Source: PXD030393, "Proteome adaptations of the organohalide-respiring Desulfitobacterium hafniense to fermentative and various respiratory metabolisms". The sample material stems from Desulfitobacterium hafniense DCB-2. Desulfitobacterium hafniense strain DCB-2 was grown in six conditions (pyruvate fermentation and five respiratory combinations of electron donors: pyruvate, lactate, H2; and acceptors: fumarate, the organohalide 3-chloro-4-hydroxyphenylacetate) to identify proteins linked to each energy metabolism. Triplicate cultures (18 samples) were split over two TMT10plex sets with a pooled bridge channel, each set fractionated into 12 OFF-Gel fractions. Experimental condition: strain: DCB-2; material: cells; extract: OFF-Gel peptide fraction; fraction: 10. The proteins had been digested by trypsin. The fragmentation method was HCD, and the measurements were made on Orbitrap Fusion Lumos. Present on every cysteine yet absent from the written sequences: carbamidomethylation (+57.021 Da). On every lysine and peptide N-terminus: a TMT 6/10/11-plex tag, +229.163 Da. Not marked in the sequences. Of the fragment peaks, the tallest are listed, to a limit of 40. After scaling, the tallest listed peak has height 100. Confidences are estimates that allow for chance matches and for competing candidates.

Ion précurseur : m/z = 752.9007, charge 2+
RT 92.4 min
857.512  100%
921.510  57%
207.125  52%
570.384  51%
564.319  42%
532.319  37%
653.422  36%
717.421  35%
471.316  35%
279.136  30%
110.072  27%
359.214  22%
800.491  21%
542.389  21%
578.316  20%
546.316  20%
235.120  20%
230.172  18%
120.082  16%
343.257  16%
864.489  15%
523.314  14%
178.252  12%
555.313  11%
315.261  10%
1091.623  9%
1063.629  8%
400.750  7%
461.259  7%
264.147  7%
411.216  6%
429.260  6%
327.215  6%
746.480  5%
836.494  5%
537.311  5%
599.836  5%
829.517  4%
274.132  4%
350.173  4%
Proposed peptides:
* IQVM[+15.9949]FGPHAPY	almost certain, 99%
Mods: oxidation on M4
Theoretical neutral mass: 1503.7747 Da
Matched intensity: 73%
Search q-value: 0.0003
Precursor neutral mass: 1503.787 Da
Matched peaks:
imm. H: 110.072
imm. F: 120.082
int(PH-28): 207.125
cleaved tag: 230.172
int(PH): 235.120
y2: 279.136
a1: 315.261
b1: 343.257
y3: 350.173
b2: 471.316
a3: 542.389
b3: 570.384
b8^2+: 578.316
b4-64: 653.422
b4: 717.421
b5-64: 800.491
a5: 836.494
b6-64: 857.512
b5: 864.489
b6: 921.510
b8-64: 1091.623